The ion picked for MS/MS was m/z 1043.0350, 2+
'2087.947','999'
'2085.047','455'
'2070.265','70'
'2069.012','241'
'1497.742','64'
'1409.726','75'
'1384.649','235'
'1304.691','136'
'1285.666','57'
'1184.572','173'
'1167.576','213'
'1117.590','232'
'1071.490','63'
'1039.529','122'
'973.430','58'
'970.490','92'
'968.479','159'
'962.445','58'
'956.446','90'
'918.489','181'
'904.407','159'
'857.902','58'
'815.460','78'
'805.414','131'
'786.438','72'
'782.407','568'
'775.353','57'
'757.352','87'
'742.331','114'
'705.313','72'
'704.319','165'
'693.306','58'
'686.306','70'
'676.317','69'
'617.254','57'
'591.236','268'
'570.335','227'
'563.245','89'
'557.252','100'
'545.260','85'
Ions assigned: y8 782.41; b11 1117.59; y6 570.34; y11 1167.58; b9 918.49; y9 968.48; b8 805.41; y10 1039.53; y18-NH3++ 970.49; y13 1409.73; b14-H2O 1497.74; b12-H2O 1285.67
Sequence: GALISSFEIQAWPDGPALGR
Posterior probability: 90%
PTMs: none
Share of listed intensity explained: 33%
Protein: V-set and immunoglobulin domain-containing protein 10-like (VSIG10L, Q86VR7)
Location: 694-713
Taxon: Homo sapiens
Measured neutral mass: 2084.055 Da
Residues whose order the peaks leave open: G1-F7, P13-D14, G15-R20

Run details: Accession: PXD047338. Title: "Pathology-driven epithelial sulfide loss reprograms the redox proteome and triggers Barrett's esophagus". Source organism: Homo sapiens. Sample conditions: material: esophageal biopsy. Cleavage enzyme: trypsin. The instrument was timsTOF Pro 2.